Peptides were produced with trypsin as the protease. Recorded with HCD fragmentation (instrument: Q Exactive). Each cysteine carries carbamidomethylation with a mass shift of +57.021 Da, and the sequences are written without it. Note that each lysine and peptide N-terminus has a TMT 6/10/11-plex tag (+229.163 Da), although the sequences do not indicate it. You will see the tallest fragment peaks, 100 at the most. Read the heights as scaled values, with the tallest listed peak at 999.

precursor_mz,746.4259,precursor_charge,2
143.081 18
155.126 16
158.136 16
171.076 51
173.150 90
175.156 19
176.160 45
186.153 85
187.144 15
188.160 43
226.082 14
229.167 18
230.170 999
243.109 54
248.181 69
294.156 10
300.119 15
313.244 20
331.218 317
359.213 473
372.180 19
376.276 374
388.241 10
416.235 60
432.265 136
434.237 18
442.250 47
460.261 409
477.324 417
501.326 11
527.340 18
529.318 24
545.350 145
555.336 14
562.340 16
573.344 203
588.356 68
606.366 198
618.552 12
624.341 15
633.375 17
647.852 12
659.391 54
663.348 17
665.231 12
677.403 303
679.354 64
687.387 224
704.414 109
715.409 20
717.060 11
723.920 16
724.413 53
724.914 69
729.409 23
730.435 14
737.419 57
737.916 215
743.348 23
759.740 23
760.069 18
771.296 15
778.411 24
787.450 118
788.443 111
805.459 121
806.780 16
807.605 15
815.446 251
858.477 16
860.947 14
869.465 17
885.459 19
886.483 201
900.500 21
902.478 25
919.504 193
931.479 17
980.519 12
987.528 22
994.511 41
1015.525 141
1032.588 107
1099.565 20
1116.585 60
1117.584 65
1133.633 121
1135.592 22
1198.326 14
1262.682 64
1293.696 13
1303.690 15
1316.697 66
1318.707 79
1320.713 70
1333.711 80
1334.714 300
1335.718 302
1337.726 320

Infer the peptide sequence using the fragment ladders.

The precursor ion at m/z 746.4259 carries charge 2+, so its neutral mass is 1490.837 Da.

y ladder, read from the C-terminal end, beginning with water plus a proton (19.018):
y1 376.276: +357.258 = K(+229.16)
y2 477.324: +101.048 = T
y3 606.366: +129.042 = E
y4 677.403: +71.037 = A
y5 805.459: +128.056 = Q
y6 919.504: +114.045 = N
y7 1032.588: +113.084 = L/I
y8 1133.633: +101.045 = T
Intact peptide (MH+) less the final y ion: 358.21 = E with the terminal +229.16

b series, N-terminal end first, starting from the mass of a proton (1.007):
b1 359.213: +358.206 = E with the terminal +229.16
b2 460.261: +101.048 = T
b3 573.344: +113.083 = L/I
b4 687.387: +114.043 = N
b5 815.446: +128.059 = Q
b6 886.483: +71.037 = A
b7 1015.525: +129.042 = E
Delta (MH+ - H2O - last b): 458.31 = perhaps K(+229.16) + T (order unknown)

Match = ETLNQAETK, mass (calc.) = 1490.835 Da. Caveat: nothing in these steps tells L from I.

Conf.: confident, 99%
Annotated peaks: 230.170 -> whole tag; 243.109 -> int. NQ; 331.218 -> a1; 359.213 -> b1; 376.276 -> y1; 432.265 -> a2; 442.250 -> b2-H2O; 460.261 -> b2; 477.324 -> y2; 545.350 -> a3; 555.336 -> b3-H2O; 573.344 -> b3; 588.356 -> y3-H2O; 606.366 -> y3; 659.391 -> y4-H2O; 677.403 -> y4; 687.387 -> b4; 737.419 -> parent-H2O++; 737.916 -> parent-NH3++; 787.450 -> y5-H2O; 788.443 -> y5-NH3; 805.459 -> y5; 815.446 -> b5; 869.465 -> b6-NH3; 886.483 -> b6; 902.478 -> y6-NH3; 919.504 -> y6; 987.528 -> a7; 1015.525 -> b7; 1032.588 -> y7; 1133.633 -> y8